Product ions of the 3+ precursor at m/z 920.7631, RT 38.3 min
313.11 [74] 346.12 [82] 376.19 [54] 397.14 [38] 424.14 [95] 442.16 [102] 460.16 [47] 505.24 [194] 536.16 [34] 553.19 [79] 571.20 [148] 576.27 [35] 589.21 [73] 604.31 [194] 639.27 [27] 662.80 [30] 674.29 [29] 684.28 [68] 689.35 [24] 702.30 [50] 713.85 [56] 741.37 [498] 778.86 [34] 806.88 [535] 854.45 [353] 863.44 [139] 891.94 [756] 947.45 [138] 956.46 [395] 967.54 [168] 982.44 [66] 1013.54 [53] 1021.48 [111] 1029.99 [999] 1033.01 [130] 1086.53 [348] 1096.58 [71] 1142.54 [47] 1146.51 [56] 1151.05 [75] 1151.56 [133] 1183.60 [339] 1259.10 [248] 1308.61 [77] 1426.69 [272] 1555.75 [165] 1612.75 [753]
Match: ENSEEIFEGIGENESEILHVENSR
Probability: 99%
Other candidates: none
PTMs: none
Theoretical neutral mass: 2759.2522 Da
Error: +5.5 ppm
Share of listed intensity explained: 87%
Cleavages seen: 17 of 23
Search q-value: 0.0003
Measured neutral mass: 2759.267 Da
Assigned peaks: 505.24 y(4); 604.31 y(5); 741.37 y(6); 854.45 y(7); 967.54 y(8); 1096.58 y(9); 1183.60 y(10); 1426.69 y(12); 713.85 y(12) 2+; 1555.75 y(13); 1612.75 y(14); 806.88 y(14) 2+; 863.44 y(15) 2+; 891.94 y(16) 2+; 956.46 y(17) 2+; 1029.99 y(18) 2+; 1086.53 y(19) 2+; 1151.05 y(20) 2+; 1259.10 y(22) 2+; 460.16 b(4); 589.21 b(5); 702.30 b(6); 947.45 y(17)-H2O 2+; 1021.48 y(18)-NH3 2+; 1142.54 y(20)-NH3 2+; 313.11 b(3)-H2O; 442.16 b(4)-H2O; 571.20 b(5)-H2O; 684.28 b(6)-H2O

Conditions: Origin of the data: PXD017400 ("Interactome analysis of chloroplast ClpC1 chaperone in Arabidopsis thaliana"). Biological source: Arabidopsis thaliana. Recorded for this sample: material: rosette leaf, StrepTactin affinity eluate. Digestion of the proteins employed trypsin. Mass spectrometer used: Q Exactive.